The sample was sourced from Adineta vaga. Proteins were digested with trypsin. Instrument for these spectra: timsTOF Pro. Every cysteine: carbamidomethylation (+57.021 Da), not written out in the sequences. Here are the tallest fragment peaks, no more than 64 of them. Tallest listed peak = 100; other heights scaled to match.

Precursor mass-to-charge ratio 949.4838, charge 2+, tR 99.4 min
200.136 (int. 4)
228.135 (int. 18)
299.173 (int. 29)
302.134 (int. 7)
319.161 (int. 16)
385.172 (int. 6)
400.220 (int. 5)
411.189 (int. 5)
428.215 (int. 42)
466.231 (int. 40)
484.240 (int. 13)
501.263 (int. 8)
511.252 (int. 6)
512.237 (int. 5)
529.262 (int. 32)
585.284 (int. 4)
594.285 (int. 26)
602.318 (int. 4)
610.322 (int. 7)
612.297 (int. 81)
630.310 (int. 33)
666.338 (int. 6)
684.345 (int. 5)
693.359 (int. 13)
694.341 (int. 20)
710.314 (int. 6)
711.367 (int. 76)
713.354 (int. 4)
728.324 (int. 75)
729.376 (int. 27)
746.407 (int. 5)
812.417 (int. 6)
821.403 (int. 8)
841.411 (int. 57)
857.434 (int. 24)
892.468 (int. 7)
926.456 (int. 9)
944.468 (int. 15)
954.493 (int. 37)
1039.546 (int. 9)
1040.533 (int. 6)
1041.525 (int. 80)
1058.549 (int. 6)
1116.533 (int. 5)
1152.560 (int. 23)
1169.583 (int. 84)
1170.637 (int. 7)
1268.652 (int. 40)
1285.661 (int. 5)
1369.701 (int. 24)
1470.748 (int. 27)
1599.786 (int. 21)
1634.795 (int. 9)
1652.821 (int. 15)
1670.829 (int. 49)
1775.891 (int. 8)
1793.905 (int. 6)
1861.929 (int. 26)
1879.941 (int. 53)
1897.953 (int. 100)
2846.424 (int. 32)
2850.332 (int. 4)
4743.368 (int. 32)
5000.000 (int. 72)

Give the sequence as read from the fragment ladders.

Precursor: m/z 949.4838; charge: 2+; neutral mass: 1896.953 Da.

y-ion series, C-terminus onward, starting at 19.018 (water plus a proton):
y? 319.161: +300.143 = a stretch that the mass alone does not identify
y? 466.231: +147.070 = F
y? 728.324: +262.093 = a gap that fits D + F, or M + M (order open)
y? 841.411: +113.087 = L/I
y? 954.493: +113.082 = L/I
y? 1041.525: +87.032 = S
y? 1169.583: +128.058 = Q
y? 1268.652: +99.069 = V
y? 1369.701: +101.049 = T
y? 1470.748: +101.047 = T
y? 1599.786: +129.038 = E
y? 1670.829: +71.043 = A
Remaining mass between the last y ion and MH+: 227.13 = a gap that fits A + R, or L/I + N, or Q + V (order open)

b ions: N-terminus first, starting mass one proton (1.007):
b2 228.135: +227.128 = a gap that fits A + R, or L/I + N, or Q + V (order open)
b3 299.173: +71.038 = A
b4 428.215: +129.042 = E
b5 529.262: +101.047 = T
b6 630.310: +101.048 = T
b7 729.376: +99.066 = V
b8 857.434: +128.058 = Q
b9 944.468: +87.034 = S
b11 1170.637: +226.169 = a mass that would fit L/I + L/I
b12 1285.661: +115.024 = D

Given the precursor mass, the b ion at 1285.661 and the y ion at 466.231 break bonds that are 147.08 apart: F

So far the sequence reads [gap 227.128]AETTVQSLLDFF[gap 300.143], with masses in place of the unread parts. Leu and Ile weigh the same, so both are written L.

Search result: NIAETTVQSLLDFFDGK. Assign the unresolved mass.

NI weighs 227.127, for the gap of 227.128.
DGK weighs 300.143, for the gap of 300.143.
The whole peptide comes to 1896.947 Da, against 1896.953 measured.

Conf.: 99%
Ion assignments: [(319.161, "y3"), (466.231, "y4"), (728.324, "y6"), (841.411, "y7"), (954.493, "y8"), (1041.525, "y9"), (1169.583, "y10"), (1268.652, "y11"), (1369.701, "y12"), (1470.748, "y13"), (1599.786, "y14"), (1670.829, "y15"), (892.468, "y16²⁺"), (228.135, "b2"), (299.173, "b3"), (428.215, "b4"), (529.262, "b5"), (630.310, "b6"), (729.376, "b7"), (857.434, "b8"), (944.468, "b9"), (1170.637, "b11"), (1285.661, "b12"), (302.134, "y3-NH3"), (710.314, "y6-H2O"), (1152.560, "y10-NH3"), (1652.821, "y15-H2O"), (411.189, "b4-NH3"), (511.252, "b5-H2O"), (512.237, "b5-NH3"), (612.297, "b6-H2O"), (711.367, "b7-H2O"), (926.456, "b9-H2O"), (1039.546, "b10-H2O"), (1040.533, "b10-NH3"), (400.220, "a4"), (602.318, "a6"), (1897.953, "precursor")]